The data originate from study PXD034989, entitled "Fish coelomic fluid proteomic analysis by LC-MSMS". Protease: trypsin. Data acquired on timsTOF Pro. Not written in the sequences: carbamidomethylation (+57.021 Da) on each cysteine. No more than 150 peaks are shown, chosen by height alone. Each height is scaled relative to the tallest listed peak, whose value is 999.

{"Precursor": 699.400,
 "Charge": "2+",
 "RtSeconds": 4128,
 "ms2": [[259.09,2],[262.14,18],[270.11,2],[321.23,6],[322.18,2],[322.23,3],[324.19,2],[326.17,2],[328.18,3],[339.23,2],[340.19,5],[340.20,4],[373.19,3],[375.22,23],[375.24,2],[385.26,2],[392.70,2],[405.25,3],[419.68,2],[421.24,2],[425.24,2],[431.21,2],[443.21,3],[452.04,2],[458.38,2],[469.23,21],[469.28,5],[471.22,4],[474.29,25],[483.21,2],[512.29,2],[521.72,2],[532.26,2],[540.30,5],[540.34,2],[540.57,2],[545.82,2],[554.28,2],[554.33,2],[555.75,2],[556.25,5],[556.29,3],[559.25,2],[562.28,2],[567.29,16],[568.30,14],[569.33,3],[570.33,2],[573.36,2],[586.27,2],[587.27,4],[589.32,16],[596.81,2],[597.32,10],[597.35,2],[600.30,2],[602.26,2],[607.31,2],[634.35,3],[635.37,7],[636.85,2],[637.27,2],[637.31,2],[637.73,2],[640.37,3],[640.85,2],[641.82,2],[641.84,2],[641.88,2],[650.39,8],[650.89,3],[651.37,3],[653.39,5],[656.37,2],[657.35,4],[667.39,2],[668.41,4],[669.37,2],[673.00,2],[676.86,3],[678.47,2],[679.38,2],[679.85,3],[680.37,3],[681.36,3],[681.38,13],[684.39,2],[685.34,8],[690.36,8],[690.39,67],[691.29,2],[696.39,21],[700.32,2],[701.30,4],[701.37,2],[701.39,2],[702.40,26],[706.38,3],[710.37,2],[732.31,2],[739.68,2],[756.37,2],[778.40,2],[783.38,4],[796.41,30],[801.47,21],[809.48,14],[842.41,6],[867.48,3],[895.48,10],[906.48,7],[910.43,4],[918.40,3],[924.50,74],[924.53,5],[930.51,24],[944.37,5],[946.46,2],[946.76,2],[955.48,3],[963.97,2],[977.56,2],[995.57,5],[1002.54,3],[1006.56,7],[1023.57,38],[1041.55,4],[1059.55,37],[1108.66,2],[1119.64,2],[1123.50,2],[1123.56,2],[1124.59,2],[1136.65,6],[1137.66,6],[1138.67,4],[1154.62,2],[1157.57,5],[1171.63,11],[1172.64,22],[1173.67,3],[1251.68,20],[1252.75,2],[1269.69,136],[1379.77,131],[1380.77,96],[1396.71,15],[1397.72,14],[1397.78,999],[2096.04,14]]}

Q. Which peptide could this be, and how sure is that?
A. KPLEEVLDVLDK
ID confidence: near certain, 99%
Not ruled out: none close

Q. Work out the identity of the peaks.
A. 1397.78 prec+, 1269.69 y11+, 924.50 b8+, 690.39 prec-H2O++, 1023.57 b9+, 1059.55 y9+, 702.40 y6+, 474.29 y4+, 930.51 y8+, 375.22 y3+, 1172.64 y10+, 801.47 y7+, 696.39 b6+, 469.23 int PLEE, 1251.68 b11+, 262.14 y2+, 589.32 y5+, 568.30 int PLEEV, 809.48 b7+, 681.38 int PLEEVL, 597.32 b5+, 906.48 b8-H2O+, 321.23 b3-H2O+, 1136.65 b10+, 995.57 a9+, 340.19 b6-NH3++, 1041.55 y9-H2O+, 405.25 b7++, 328.18 int VLD, 443.21 int DVLD, 339.23 b3+, 512.29 b9++, 1108.66 a10+, 1154.62 y10-H2O+, 684.39 y6-H2O+

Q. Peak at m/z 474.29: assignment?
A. Identity of m/z 474.29: y4+ - the last 4 residues (VLDK), charge 1+.

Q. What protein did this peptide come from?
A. C3/C5 convertase (LOC115204449, A0A673WEB9, Salmo trutta), residues 325 to 336.

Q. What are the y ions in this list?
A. y2, y3, y4, y5, y6, y7, y8, y9, y10 and y11.